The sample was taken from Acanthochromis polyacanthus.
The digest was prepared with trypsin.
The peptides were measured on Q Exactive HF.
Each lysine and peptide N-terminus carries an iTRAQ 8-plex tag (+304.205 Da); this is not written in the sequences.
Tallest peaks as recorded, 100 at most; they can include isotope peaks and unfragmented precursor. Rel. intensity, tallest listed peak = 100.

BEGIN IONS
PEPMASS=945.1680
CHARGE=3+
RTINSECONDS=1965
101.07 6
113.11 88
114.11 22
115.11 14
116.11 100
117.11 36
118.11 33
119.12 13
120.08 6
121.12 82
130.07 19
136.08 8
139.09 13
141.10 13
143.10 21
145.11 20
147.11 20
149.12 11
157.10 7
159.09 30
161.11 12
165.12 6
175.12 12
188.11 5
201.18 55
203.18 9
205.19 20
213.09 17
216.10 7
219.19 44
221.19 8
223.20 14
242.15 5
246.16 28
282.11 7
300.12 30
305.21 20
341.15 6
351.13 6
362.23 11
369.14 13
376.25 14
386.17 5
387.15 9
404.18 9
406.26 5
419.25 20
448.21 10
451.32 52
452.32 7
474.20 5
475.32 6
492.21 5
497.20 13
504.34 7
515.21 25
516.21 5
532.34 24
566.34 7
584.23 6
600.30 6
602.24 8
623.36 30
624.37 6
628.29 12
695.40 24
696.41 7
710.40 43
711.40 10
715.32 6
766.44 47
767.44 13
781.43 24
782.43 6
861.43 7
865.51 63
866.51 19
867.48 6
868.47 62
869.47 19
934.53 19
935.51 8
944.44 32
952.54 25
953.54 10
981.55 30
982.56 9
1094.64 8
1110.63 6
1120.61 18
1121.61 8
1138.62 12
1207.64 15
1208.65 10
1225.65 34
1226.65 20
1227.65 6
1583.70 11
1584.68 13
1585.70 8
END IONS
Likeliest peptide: GGIYAVSWSPDSSQLISASGDK - near certain
Mods: only the fixed ones
Molecular formula: C111[13C]14H197N31[15N]2O41
Theoretical neutral mass: 2832.4755 Da
Share of listed intensity explained: 70%
Bond coverage: 17 of 21
Taxon: Acanthochromis polyacanthus
Precursor neutral mass: 2832.482 Da
Assignments:
m/z 101.07: imm Q
m/z 113.11: tag reporter
m/z 114.11: tag reporter
m/z 115.11: tag reporter
m/z 116.11: tag reporter
m/z 117.11: tag reporter
m/z 118.11: tag reporter
m/z 119.12: tag reporter
m/z 121.12: tag reporter
m/z 136.08: imm Y
m/z 159.09: imm W
m/z 213.09: int(PD)
m/z 216.10: int(SQ)
m/z 242.15: int(QL)
m/z 282.11: int(SPD-H2O)
m/z 300.12: int(SPD)
m/z 305.21: tag ion
m/z 362.23: b(1)+
m/z 387.15: int(SPDS)
m/z 419.25: b(2)+
m/z 451.32: y(1)+
m/z 452.32: y(1)+ M+1
m/z 504.34: a(3)+
m/z 515.21: int(PDSSQ)
m/z 516.21: int(PDSSQ) M+1
m/z 532.34: b(3)+
m/z 566.34: y(2)+
m/z 623.36: y(3)+
m/z 624.37: y(3)+ M+1
m/z 628.29: int(PDSSQL)
m/z 695.40: b(4)+
m/z 696.41: b(4)+ M+1
m/z 710.40: y(4)+
m/z 711.40: y(4)+ M+1
m/z 766.44: b(5)+
m/z 767.44: b(5)+ M+1
m/z 781.43: y(5)+
m/z 782.43: y(5)+ M+1
m/z 865.51: b(6)+
m/z 866.51: b(6)+ M+1
m/z 868.47: y(6)+
m/z 869.47: y(6)+ M+1
m/z 934.53: b(7)-H2O+
m/z 952.54: b(7)+
m/z 953.54: b(7)+ M+1
m/z 981.55: y(7)+
m/z 982.56: y(7)+ M+1
m/z 1094.64: y(8)+
m/z 1110.63: a(8)+
m/z 1120.61: b(8)-H2O+
m/z 1121.61: b(8)-H2O+ M+1
m/z 1138.62: b(8)+
m/z 1207.64: b(9)-H2O+
m/z 1208.65: b(9)-H2O+ M+1
m/z 1225.65: b(9)+
m/z 1226.65: b(9)+ M+1
m/z 1227.65: b(9)+ M+2